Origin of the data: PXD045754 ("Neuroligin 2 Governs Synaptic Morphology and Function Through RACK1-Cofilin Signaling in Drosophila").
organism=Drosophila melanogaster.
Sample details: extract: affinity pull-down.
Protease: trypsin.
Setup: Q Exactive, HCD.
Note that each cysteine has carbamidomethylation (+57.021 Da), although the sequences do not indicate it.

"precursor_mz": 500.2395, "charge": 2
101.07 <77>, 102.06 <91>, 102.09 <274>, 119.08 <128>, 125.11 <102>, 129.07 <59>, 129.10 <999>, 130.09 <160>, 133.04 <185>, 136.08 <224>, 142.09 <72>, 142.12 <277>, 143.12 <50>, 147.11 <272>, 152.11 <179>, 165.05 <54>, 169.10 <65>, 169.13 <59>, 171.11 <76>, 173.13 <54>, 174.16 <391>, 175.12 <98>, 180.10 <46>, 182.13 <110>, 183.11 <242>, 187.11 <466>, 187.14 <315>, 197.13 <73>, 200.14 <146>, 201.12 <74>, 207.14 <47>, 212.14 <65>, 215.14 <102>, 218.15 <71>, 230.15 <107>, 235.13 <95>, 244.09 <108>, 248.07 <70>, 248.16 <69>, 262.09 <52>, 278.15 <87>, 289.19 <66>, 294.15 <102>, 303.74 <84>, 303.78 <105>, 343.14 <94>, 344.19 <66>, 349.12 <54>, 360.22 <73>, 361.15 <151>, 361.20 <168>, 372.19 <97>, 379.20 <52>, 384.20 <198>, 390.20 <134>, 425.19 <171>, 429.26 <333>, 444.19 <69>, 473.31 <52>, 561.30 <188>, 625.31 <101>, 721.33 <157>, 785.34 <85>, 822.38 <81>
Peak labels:
147.11,y1
278.15,y2
425.19,y3
625.31,y5
785.34,y6
215.14,b2
129.10,y1-H2O
130.09,y1-NH3
561.30,y5-CH4SO
822.38,y7-CH4SO
197.13,b2-H2O
444.19,b4-H2O
187.14,a2
133.04,C(cam) immonium
Likeliest peptide: LTCSLM[Oxidation]MK
Match probability: 0.50
Alternative assignments: LTCSLMM[Oxidation]K (prob. 0.50)
From protein: Small ribosomal subunit protein uS7A (RpS5a, Q24186); Protein positions: 96-103; Observed mass: 998.464 Da